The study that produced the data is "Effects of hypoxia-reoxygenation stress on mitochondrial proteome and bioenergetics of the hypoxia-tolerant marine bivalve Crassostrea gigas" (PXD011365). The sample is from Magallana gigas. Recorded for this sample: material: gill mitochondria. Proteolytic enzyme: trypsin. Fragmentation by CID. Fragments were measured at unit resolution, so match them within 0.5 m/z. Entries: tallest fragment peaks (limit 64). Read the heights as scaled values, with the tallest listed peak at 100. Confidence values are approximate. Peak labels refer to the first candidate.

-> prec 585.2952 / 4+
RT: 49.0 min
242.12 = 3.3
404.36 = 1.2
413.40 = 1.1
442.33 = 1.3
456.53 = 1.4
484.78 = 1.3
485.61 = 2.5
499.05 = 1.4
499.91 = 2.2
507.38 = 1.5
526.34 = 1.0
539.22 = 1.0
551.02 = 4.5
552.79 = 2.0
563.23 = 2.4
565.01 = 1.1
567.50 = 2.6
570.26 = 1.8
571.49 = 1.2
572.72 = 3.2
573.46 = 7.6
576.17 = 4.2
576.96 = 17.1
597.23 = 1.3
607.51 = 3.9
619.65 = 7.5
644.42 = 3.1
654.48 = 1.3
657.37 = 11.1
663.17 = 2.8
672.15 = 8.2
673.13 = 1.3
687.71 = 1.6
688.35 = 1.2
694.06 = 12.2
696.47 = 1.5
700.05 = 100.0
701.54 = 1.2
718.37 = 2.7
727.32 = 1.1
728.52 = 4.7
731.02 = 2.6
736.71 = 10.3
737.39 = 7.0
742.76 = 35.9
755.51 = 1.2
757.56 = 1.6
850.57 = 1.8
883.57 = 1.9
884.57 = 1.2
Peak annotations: [(551.02, "y9++"), (607.51, "y10++ +L"), (672.15, "y11++ +E"), (728.52, "y12++ +I"), (567.50, "y14+++ +DE"), (657.37, "y16+++ +IR"), (700.05, "y17+++ +Q"), (742.76, "y18+++ +Q"), (242.12, "b2 +IQ"), (563.23, "b9++"), (737.39, "b6-NH3"), (694.06, "y17-H2O+++ or y17-NH3+++"), (736.71, "y18-H2O+++ or y18-NH3+++")]
Suggested sequence: IQQIRDEIELSTSEYEKEK [90%]
Modifications: none
Precursor error: -7.8 ppm
Matched intensity: 69%
Cleavages seen: 8 of 18
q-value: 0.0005
Precursor neutral mass: 2337.152 Da
Residues the ladder does not order: I4-R5, D6-E7, S11-K19